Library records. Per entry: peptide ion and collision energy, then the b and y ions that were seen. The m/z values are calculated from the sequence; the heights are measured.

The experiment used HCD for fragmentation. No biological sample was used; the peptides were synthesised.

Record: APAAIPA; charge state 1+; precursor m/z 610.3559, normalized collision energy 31
169.0972	17	b2
187.1077	24	y2
240.1343	52	b3
300.1918	48	y3
311.1714	100	b4
371.2289	14	y4
424.2554	37	b5
521.3082	11	b6

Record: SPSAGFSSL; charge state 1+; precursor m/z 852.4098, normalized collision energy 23
185.0921	7	b2
219.1339	4	y2
272.1241	3	b3
306.1660	8	y3
343.1612	18	b4
400.1827	28	b5
453.2344	6	y4
510.2558	22	y5
547.2511	100	b6
581.2930	34	y6
634.2831	63	b7
668.3250	24	y7
721.3151	51	b8
765.3777	14	y8

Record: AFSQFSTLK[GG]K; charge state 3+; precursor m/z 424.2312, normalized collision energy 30
147.1128	28	y1
219.1128	57	b2
251.6710	3	y3(2+)
306.1448	7	b3
345.7109	3	y5(2+)
389.2507	100	y2
419.2451	4	y6(2+)
434.2034	11	b4
502.3347	51	y3
526.7904	5	y8(2+)
581.2719	7	b5
603.3824	61	y4
690.4145	83	y5
837.4828	82	y6

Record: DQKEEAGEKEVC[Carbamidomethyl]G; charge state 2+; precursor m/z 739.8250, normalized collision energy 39
236.0699	100	y2
244.0928	34	b2
335.1384	13	y3
372.1878	7	b3
464.1810	1	y4
501.2303	24	b4
508.2382	2	b9(2+)
572.7595	5	b10(2+)
592.2759	17	y5
618.2823	5	y11(2+)
622.2937	3	b11(2+)
630.2729	10	b5
701.3101	7	b6
721.3185	3	y6
758.3315	4	b7
778.3400	11	y7
849.3771	12	y8
887.3741	8	b8
978.4197	6	y9
1015.4691	3	b9
1107.4623	6	y10
1144.5117	4	b10
1235.5573	4	y11
1243.5801	2	b11

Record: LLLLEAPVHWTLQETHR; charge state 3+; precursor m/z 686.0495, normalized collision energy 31
175.1190	50	y1
227.1754	100	b2
312.1779	3	y2
340.2595	23	b3
413.2256	6	y3
535.7725	2	y8(2+)
542.2681	10	y4
604.3020	29	y9(2+)
653.8362	3	y10(2+)
670.3267	11	y5
702.3625	44	y11(2+)
737.8811	39	y12(2+)
757.9401	3	b13(2+)
783.4108	11	y6
802.4024	26	y13(2+)
858.9445	52	y14(2+)
884.4584	24	y7
915.4865	52	y15(2+)
941.5147	2	b16(2+)
972.0285	8	y16(2+)
1070.5377	29	y8
1207.5967	11	y9
1306.6650	3	y10
1403.7179	6	y11

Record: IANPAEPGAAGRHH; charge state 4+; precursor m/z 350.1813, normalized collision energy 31
156.0768	91	y1
185.1284	31	b2
253.6328	1	y4(2+)
268.1404	26	y8(3+)
289.1513	11	y5(2+)
293.1357	7	y2
299.1714	100	b3
324.6699	16	y6(2+)
353.1806	43	y7(2+)
367.1846	3	y11(3+)
396.2242	51	b4
401.7070	78	y8(2+)
449.2368	3	y3
467.2613	19	b5
506.2582	29	y4
550.2732	13	y11(2+)
577.2953	38	y5
648.3325	27	y6
705.3539	73	y7
802.4067	3	y8

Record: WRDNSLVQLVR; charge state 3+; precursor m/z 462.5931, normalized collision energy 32
175.1190	24	y1
258.1686	2	y4(2+)
274.1874	14	y2
307.7029	3	y5(2+)
330.1484	7	b5(2+)
343.1877	2	b2
386.6905	1	b6(2+)
387.2714	35	y3
458.2146	5	b3
515.3300	100	y4
572.2576	9	b4
600.3464	1	y10(2+)
614.3984	68	y5
659.2896	61	b5
727.4825	3	y6
772.3737	44	b6
871.4421	7	b7
999.5007	2	b8

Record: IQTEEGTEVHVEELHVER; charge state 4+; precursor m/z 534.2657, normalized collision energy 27
175.1190	10	y1
242.1499	67	b2
270.6481	5	y4(2+)
327.1901	10	y5(2+)
343.1976	10	b3
383.2000	5	y9(3+)
403.2299	10	y3
416.2228	10	y10(3+)
505.7669	5	y8(2+)
511.9267	14	y13(3+)
540.2889	10	y4
554.9409	14	y14(3+)
574.2964	29	y9(2+)
597.9551	14	y15(3+)
623.8306	14	y10(2+)
631.6377	71	y16(3+)
674.3239	5	y17(3+)
688.3519	24	y11(2+)
738.8757	10	y12(2+)
767.3864	48	y13(2+)
831.9077	100	y14(2+)
896.4290	14	y15(2+)
911.4581	10	y7
1010.5266	5	y8